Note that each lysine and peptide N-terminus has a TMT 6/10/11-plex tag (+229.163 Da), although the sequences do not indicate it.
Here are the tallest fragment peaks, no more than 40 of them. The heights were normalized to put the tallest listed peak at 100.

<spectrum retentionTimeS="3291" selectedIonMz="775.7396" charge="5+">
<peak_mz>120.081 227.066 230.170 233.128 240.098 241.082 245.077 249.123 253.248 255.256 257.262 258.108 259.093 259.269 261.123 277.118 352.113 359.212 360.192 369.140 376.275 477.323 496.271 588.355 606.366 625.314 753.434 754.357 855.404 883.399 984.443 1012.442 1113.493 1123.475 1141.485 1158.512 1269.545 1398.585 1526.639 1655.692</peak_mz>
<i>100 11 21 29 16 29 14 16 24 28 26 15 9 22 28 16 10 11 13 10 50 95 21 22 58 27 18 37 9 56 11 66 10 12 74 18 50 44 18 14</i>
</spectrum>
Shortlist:
* EHEEEEEQEQEEDENPYVFEDNDFETK (confidence 99%)
Molecular formula: C159[13C]8H238N36[15N]2O68 | Calculated monoisotopic mass: 3873.6543 Da | Share of listed intensity explained: 88% | Bond coverage: 15 of 26 | Protein match: p54 protein (p54, O49927) | Location: 75-101 | Precursor neutral mass: 3873.662 Da | Stretches of unproven order: E12-D23
Assigned peaks: 120.081 (immonium F), 227.066 (int ED-H2O), 230.170 (intact tag), 233.128 (int PY-CO), 240.098 (int EQ-H2O), 241.082 (int EE-H2O), 245.077 (int ED), 249.123 (int FE-CO), 258.108 (int EQ), 259.093 (int EE), 261.123 (int PY), 277.118 (int FE), 359.212 (b_1), 360.192 (int PYV), 376.275 (y_1), 477.323 (y_2), 496.271 (b_2), 588.355 (y_3-H2O), 606.366 (y_3), 625.314 (b_3), 753.434 (y_4), 754.357 (b_4), 855.404 (a_5), 883.399 (b_5), 984.443 (a_6), 1012.442 (b_6), 1113.493 (a_7), 1123.475 (b_7-H2O), 1141.485 (b_7), 1269.545 (b_8), 1398.585 (b_9), 1526.639 (b_10), 1655.692 (b_11)

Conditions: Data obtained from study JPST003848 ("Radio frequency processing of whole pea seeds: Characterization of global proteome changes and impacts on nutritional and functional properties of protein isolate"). Species sampled: Lathyrus oleraceus subsp. oleraceus. The digesting enzyme was trypsin. Analysis was carried out on Q Exactive.